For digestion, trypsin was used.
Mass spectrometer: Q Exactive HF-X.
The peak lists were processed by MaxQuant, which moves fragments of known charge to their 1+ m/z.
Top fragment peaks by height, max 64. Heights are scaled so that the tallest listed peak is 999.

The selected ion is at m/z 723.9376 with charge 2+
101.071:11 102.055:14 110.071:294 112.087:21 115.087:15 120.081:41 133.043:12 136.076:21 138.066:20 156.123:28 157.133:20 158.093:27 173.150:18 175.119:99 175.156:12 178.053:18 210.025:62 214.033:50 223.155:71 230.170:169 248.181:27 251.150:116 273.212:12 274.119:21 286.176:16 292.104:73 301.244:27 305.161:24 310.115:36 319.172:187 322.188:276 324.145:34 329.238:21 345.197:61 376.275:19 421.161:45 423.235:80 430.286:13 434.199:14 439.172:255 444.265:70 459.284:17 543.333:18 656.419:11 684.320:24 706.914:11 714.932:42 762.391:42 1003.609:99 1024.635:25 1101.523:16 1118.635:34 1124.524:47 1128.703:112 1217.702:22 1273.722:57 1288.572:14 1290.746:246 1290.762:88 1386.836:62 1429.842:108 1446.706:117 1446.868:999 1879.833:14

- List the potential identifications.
    (+229.16)-VDVLK(+229.16)DSGR, secure

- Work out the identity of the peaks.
  175.119 (y1), 319.172 (y3), 434.199 (y4), 1003.609 (y7), 1118.635 (y8), 329.238 (b1), 444.265 (b2), 543.333 (b3), 656.419 (b4), 1128.703 (b6), 158.093 (y1-NH3), 301.244 (a1), 714.932 (precursor-H2O²⁺), 1446.868 (precursor), 112.087 (immonium R-NH3), 230.170 (whole tag)

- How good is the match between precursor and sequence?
  Computed m/z 723.9377, giving -0.1 ppm error.